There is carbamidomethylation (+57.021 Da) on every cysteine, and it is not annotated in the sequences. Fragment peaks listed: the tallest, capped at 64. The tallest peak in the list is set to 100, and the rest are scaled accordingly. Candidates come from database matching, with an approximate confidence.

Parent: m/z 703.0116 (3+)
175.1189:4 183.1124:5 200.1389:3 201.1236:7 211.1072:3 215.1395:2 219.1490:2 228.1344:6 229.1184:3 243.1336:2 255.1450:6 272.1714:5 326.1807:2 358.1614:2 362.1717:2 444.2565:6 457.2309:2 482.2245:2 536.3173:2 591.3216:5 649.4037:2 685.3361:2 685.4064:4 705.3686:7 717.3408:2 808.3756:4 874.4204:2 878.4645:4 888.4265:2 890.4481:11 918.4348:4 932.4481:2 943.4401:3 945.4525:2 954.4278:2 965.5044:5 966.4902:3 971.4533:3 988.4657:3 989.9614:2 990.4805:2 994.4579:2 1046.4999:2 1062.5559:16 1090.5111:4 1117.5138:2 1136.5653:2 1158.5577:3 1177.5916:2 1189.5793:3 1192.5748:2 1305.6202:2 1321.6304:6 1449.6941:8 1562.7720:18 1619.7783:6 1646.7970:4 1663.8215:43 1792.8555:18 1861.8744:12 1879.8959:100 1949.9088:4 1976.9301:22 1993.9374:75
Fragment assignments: -
Proposed sequence: none found

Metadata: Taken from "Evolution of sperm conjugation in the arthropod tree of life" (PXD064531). Protein cleavage by trypsin. Instrument: Orbitrap Fusion Lumos.